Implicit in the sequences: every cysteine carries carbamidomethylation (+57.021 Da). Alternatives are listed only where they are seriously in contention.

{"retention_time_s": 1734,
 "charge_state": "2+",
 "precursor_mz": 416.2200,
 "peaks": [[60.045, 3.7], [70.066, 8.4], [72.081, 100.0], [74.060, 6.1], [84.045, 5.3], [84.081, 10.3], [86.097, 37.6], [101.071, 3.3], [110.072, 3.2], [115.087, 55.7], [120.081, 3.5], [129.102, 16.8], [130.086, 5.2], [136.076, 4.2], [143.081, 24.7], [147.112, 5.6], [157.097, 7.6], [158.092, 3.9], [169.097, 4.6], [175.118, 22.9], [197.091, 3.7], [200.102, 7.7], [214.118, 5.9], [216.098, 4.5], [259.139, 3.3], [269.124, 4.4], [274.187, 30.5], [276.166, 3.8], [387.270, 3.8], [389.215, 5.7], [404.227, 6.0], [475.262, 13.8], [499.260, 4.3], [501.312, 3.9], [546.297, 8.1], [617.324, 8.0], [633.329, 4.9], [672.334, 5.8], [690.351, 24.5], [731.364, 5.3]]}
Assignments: 72.081: imm. V | 115.087: internal AA-CO | 143.081: internal AA | 690.351: y(7) | 175.118: y(1) | 475.262: y(4) | 546.297: y(5) | 200.102: internal AQ | 74.060: imm. T | 404.227: y(3) | 672.334: y(7)-H2O | 84.045: imm. Q-NH3 | 633.329: y(6) | 216.098: internal GSA | 158.092: y(1)-NH3 | 276.166: y(2) | 60.045: imm. S | 259.139: y(2)-NH3 | 101.071: imm. Q
First choice: (+42.01)-VGSAAQTR
Certainty: secure
Chemical formula: C33H58N12O13
Mass error: +1.0 ppm
Share of listed intensity explained: 63%
Bond coverage: 7 of 7
Source protein: ATP synthase F(1) complex subunit alpha, mitochondrial (ATP5F1A, P25705)
Residues: 417-424
Species: Homo sapiens
Observed mass: 830.425 Da

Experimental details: Sample source (organism): Homo sapiens. Protein digestion was performed with trypsin. Fragmentation = HCD.